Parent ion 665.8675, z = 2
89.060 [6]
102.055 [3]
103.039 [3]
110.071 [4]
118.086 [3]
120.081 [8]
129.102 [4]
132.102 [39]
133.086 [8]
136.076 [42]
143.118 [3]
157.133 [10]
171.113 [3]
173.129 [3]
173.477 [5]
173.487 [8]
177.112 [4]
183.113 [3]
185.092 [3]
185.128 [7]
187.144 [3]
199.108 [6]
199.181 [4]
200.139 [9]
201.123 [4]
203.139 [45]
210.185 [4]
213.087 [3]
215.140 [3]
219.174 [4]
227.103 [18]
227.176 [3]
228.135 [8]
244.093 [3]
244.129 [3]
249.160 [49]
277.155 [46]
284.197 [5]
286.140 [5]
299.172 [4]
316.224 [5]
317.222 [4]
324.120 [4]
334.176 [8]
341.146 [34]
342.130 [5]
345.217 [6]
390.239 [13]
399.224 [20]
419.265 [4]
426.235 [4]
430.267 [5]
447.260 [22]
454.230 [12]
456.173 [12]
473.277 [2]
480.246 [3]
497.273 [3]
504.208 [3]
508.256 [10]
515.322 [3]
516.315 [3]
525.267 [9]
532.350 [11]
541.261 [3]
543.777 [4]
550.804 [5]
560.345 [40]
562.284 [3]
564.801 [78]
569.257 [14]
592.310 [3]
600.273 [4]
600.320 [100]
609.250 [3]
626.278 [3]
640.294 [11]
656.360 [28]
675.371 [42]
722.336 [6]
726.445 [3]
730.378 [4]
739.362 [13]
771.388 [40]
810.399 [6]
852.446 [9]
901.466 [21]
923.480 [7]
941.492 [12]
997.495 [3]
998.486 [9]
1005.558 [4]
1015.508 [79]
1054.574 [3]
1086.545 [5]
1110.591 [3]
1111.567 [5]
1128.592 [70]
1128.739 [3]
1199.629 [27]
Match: YLIGLDPENLAL, probability 99%
Modified residues: none
Chemical formula: C62H99N13O19
Theoretical neutral mass: 1329.7180 Da
Mass error: +1.8 ppm
Bond coverage: 9 of 11
Protein: Peroxisomal carnitine O-octanoyltransferase (CROT, Q9UKG9)
Species: Homo sapiens
Order not fixed by the main ion series: Y1-L2, P7-E8
Ion assignments: 102.055 (imm. E) | 132.102 (y1) | 136.076 (imm. Y) | 143.118 (IG-CO internal) | 171.113 (IG internal) | 185.092 (DP-CO internal) | 185.128 (y2-H2O) | 199.108 (PE-CO internal) | 199.181 (LI-CO internal) | 200.139 (NL-CO internal) | 203.139 (y2) | 213.087 (DP internal) | 227.103 (PE internal) | 227.176 (LI internal) | 228.135 (NL internal) | 244.093 (EN internal) | 249.160 (a2) | 277.155 (b2) | 284.197 (LIG internal) | 286.140 (GLD internal) | 299.172 (NLA internal) | 316.224 (y3) | 324.120 (DPE-H2O internal) | 341.146 (PEN internal) | 342.130 (DPE internal) | 390.239 (b3) | 399.224 (IGLD internal) | 419.265 (a4) | 430.267 (y4) | 447.260 (b4) | 454.230 (PENL internal) | 456.173 (DPEN internal) | 525.267 (PENLA internal) | 532.350 (a5) | 560.345 (b5) | 656.360 (y6) | 675.371 (b6) | 771.388 (y7) | 901.466 (b8) | 923.480 (y9-H2O) | 941.492 (y9) | 997.495 (b9-H2O) | 998.486 (b9-NH3) | 1015.508 (b9) | 1054.574 (y10) | 1110.591 (b10-H2O) | 1111.567 (b10-NH3) | 1128.592 (b10) | 1199.629 (b11)

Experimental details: In terms of species, the sample is from Homo sapiens. Protease: none. Fragmentation: HCD; instrument: Orbitrap Fusion.